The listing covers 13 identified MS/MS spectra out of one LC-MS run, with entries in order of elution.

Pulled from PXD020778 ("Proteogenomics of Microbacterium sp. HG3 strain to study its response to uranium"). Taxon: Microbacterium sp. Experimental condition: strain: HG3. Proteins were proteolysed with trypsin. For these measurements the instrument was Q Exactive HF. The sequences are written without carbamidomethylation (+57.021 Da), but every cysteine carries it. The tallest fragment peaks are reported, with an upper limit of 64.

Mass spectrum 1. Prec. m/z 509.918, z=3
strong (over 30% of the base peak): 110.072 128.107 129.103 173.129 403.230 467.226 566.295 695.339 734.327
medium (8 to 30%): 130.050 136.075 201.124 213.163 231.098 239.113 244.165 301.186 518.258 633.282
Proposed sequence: HTIDVEVTDDAGQK - fairly high, 90%
Observed mass: 1526.732 Da
Fragment ions: [(695.34, "b6+"), (734.33, "y7+"), (566.30, "b5+"), (467.23, "b4+"), (110.07, "immonium H"), (173.13, "int. VT-CO"), (403.23, "y4+"), (129.10, "y1-H2O+"), (518.26, "y5+"), (633.28, "y6+"), (239.11, "b2+"), (201.12, "int. VT")]

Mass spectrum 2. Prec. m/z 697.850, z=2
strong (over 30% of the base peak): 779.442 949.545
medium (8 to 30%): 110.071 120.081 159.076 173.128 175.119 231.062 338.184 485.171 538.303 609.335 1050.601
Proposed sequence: DDNTGIGLATVYR - high, 99%
Observed mass: 1393.685 Da
Fragment ions: [(779.44, "y7+"), (949.55, "y9+"), (175.12, "y1+"), (1050.60, "y10+"), (609.34, "y5+"), (159.08, "int. TG"), (231.06, "b2+"), (538.30, "y4+"), (338.18, "y2+"), (485.17, "b5-H2O+")]

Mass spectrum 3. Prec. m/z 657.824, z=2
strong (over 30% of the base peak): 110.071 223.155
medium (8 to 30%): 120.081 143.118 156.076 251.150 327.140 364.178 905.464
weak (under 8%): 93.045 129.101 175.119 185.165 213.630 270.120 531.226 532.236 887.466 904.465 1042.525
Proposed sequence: HLMLAFAGFGGGH - fairly high, 90%
Observed mass: 1313.633 Da
Fragment ions: [(110.07, "immonium H"), (223.16, "a2+"), (251.15, "b2+"), (364.18, "b3-H2O+"), (156.08, "y1+"), (120.08, "immonium F"), (327.14, "y4+"), (531.23, "y6+"), (270.12, "y3+")]

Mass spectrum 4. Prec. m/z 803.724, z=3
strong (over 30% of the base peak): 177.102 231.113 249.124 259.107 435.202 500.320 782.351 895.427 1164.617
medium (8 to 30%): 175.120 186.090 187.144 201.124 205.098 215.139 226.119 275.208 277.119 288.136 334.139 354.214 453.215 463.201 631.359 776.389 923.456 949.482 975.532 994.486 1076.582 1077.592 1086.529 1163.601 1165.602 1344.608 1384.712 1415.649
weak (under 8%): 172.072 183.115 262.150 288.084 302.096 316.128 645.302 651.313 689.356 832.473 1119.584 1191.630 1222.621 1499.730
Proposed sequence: HVVDEAMLVAGGGSYFSANELSR - high, 99%
Observed mass: 2408.150 Da
Fragment ions: [(782.35, "b7+"), (895.43, "b8+"), (923.46, "y8+"), (1344.61, "y13+"), (776.39, "y7+"), (226.12, "b4++"), (175.12, "y1+"), (994.49, "b9+"), (1415.65, "y14+"), (1086.53, "y9+"), (651.31, "b6+"), (689.36, "y6+"), (262.15, "y2+"), (172.07, "int. GGG")]
Likely interfering peptide: EFGFVTLDDGYSTGSSIMPQKK, 3+, precursor 803.06. Ions: y2+ 275.21, b2+ 277.12, b3+ 334.14, y4+ 500.32, y5+ 631.36, y9+ 975.53, y10+ 1076.58, y11+ 1163.60

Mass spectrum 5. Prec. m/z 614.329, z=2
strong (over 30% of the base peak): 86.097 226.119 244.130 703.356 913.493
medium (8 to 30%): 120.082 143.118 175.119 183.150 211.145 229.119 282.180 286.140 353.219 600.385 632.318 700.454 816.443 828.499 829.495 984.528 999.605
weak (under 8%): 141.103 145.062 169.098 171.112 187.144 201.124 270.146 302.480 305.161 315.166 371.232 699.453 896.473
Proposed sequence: GSVAPLAFYFR - high, 99%
Observed mass: 1226.643 Da
Fragment ions: [(913.49, "y7+"), (226.12, "b3-H2O+"), (86.10, "immonium L/I"), (244.13, "b3+"), (703.36, "y5+"), (175.12, "y1+"), (183.15, "int. PL-CO"), (984.53, "y8+"), (143.12, "int. VA-CO"), (816.44, "y6+"), (632.32, "y4+"), (211.15, "int. PL"), (353.22, "int. APLA"), (282.18, "int. APL"), (120.08, "immonium F"), (145.06, "b2+"), (896.47, "y7-NH3+"), (315.17, "b4+"), (141.10, "int. AP-CO"), (169.10, "int. AP"), (305.16, "y2-NH3+"), (171.11, "int. VA")]
Likely interfering peptide: LDGIEVIQALR, 2+, precursor 613.86. Ions: b2+ 229.12, b3+ 286.14, y5+ 600.39, y6+ 699.45, y7+ 828.50

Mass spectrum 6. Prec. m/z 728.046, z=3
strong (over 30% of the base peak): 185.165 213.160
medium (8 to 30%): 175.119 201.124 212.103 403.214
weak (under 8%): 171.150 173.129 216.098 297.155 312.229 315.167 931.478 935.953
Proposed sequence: IVVTGGVPNIGEDWWRPMR - fairly high, 90%
Observed mass: 2181.116 Da
Fragment ions: [(185.17, "a2+"), (213.16, "b2+"), (175.12, "y1+"), (212.10, "int. PN"), (201.12, "int. VT"), (403.21, "y3+"), (315.17, "int. VTGG"), (312.23, "b3+"), (931.48, "y6+"), (216.10, "int. TGG"), (173.13, "int. VT-CO"), (935.95, "y16++")]

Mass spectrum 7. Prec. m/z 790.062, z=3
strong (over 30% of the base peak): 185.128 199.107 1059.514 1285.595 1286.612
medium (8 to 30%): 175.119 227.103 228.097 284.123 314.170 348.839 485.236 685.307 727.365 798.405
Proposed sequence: ALEIGDQLAATPEGGFLNYSSSK - fairly high, 90%
Observed mass: 2367.164 Da
Fragment ions: [(185.13, "b2+"), (199.11, "int. TP"), (1059.51, "y10+"), (1285.60, "y12+"), (227.10, "int. PE"), (314.17, "b3+"), (727.37, "b7+"), (685.31, "y6+"), (284.12, "int. PEG"), (798.41, "y7+")]

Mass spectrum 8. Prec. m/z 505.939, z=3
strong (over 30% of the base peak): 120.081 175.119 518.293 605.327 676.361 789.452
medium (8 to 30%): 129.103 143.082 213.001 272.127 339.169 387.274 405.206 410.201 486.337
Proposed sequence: EAGVAAEVIASITER - fairly high, 90%
Observed mass: 1514.795 Da
Fragment ions: [(676.36, "y6+"), (605.33, "y5+"), (175.12, "y1+"), (789.45, "y7+"), (518.29, "y4+"), (405.21, "y3+"), (410.20, "b5-H2O+"), (272.13, "int. AAE"), (143.08, "int. AA"), (339.17, "b4-H2O+")]

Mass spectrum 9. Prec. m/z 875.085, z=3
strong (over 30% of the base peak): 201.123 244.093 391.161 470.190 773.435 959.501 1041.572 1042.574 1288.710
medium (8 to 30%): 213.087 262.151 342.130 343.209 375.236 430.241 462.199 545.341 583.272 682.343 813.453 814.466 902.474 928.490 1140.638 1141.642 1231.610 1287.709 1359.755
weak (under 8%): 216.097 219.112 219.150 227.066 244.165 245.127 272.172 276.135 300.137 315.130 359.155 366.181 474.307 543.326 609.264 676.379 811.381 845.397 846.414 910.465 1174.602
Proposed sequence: DLPDEQIVYMSTGSQGEPMAVLSR - high, 99%
Observed mass: 2622.233 Da
Fragment ions: [(773.44, "y7+"), (959.50, "y9+"), (201.12, "a2+"), (470.19, "int. PDEQ"), (375.24, "y3+"), (342.13, "int. PDE"), (583.27, "int. PDEQI"), (682.34, "int. PDEQIV"), (545.34, "y5+"), (262.15, "y2+"), (902.47, "y8+"), (1231.61, "y12+"), (474.31, "y4+"), (676.38, "y6+"), (811.38, "b7+"), (910.47, "b8+"), (1174.60, "y11+"), (315.13, "int. QGE"), (245.13, "y2-NH3+"), (300.14, "int. PMA")]
Likely interfering peptide: DQFAFVLDGNVISAPR, 2+, precursor 874.95. Ions: b2+ 244.09, y2+ 272.17, y3+ 343.21, b3+ 391.16, y4+ 430.24, b4+ 462.20, y5+ 543.33, b5+ 609.26, y8+ 813.45, y9+ 928.49, y10+ 1041.57, y11+ 1140.64, y12+ 1287.71

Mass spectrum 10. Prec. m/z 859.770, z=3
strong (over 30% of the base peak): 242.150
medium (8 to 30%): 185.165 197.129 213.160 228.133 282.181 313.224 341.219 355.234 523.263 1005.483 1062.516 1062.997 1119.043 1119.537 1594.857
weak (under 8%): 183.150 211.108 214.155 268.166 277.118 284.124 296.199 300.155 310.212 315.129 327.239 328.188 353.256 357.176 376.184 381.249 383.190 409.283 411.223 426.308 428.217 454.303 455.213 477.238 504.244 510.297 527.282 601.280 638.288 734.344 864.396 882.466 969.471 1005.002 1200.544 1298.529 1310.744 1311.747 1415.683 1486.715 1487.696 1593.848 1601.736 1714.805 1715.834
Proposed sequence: GALVLDAPIAEVLDRYNEDYNAR - fairly high, 90%
Observed mass: 2576.288 Da
Fragment ions: [(242.15, "b3+"), (341.22, "b4+"), (523.26, "y4+"), (282.18, "int. API"), (185.17, "int. LV-CO"), (313.22, "a4+"), (1119.54, "y19++ isotope"), (1062.52, "y18++"), (213.16, "int. LV"), (1119.04, "y19++"), (969.47, "y16++"), (426.31, "a5+"), (638.29, "y5+"), (1200.54, "y9+"), (214.16, "a3+"), (328.19, "int. VLD"), (454.30, "b5+"), (1005.00, "y17++"), (864.40, "y14++"), (300.16, "int. LDA"), (411.22, "int. PIAE"), (284.12, "int. DAP"), (1298.53, "y10-NH3+"), (510.30, "int. PIAEV")]

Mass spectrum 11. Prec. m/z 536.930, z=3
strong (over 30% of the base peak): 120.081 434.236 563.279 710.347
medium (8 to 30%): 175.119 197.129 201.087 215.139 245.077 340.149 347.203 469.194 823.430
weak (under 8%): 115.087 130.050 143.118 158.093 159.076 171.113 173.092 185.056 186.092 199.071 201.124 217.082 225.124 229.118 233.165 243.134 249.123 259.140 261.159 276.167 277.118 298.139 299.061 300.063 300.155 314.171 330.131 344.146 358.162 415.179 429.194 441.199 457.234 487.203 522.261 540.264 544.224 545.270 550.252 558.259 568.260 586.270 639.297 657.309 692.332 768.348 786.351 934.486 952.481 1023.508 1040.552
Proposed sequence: ELDEVAELFESATR - high, 99%
Observed mass: 1607.768 Da
Fragment ions: [(120.08, "immonium F"), (434.24, "y4+"), (563.28, "y5+"), (710.35, "y6+"), (245.08, "int. DE"), (175.12, "y1+"), (823.43, "y7+"), (215.14, "a2+"), (201.09, "int. AE"), (469.19, "b4-H2O+"), (347.20, "y3+"), (340.15, "b3-H2O+"), (277.12, "int. FE"), (545.27, "y5-H2O+"), (344.15, "int. DEV"), (233.17, "int. LF-CO"), (568.26, "b5-H2O+"), (276.17, "y2+"), (225.12, "b2-H2O+"), (249.12, "int. FE-CO"), (259.14, "y2-NH3+"), (300.16, "int. EVA"), (657.31, "b6+"), (229.12, "int. LD"), (314.17, "int. AEL"), (639.30, "b6-H2O+"), (171.11, "int. VA"), (243.13, "b2+"), (786.35, "b7+"), (173.09, "int. AT"), (358.16, "b3+"), (487.20, "b4+"), (158.09, "y1-NH3+"), (586.27, "b5+"), (217.08, "int. ES"), (1023.51, "y9+"), (952.48, "y8+"), (199.07, "int. ES-H2O"), (261.16, "int. LF"), (201.12, "int. LD-CO"), (143.12, "int. VA-CO"), (415.18, "int. DEVA"), (692.33, "y6-H2O+"), (768.35, "b7-H2O+"), (159.08, "int. SA")]

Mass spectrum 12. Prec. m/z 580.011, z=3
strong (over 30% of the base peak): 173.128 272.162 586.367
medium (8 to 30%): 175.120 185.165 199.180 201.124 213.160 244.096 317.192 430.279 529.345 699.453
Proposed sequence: TVAVVGDGAVGLLGVLAAR - fairly high, 90%
Observed mass: 1737.011 Da
Fragment ions: [(586.37, "y6+"), (173.13, "a2+"), (272.16, "b3+"), (699.45, "y7+"), (201.12, "b2+"), (185.17, "int. VL-CO"), (175.12, "y1+"), (213.16, "int. VL"), (529.35, "y5+"), (430.28, "y4+"), (244.10, "int. DGA"), (317.19, "y3+")]

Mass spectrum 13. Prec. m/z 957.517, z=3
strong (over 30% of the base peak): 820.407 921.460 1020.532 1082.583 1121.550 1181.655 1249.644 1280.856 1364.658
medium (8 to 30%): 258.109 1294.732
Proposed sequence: AAQGEKIELAAVLLVDGATVTTDADSLAK - fairly high, 90%
Observed mass: 2869.529 Da
Fragment ions: [(921.46, "y9+"), (1082.58, "b11+"), (1364.66, "y14+"), (1181.66, "b12+"), (820.41, "y8+"), (1121.55, "y11+"), (1249.64, "y13+"), (1020.53, "y10+"), (1294.73, "b13+")]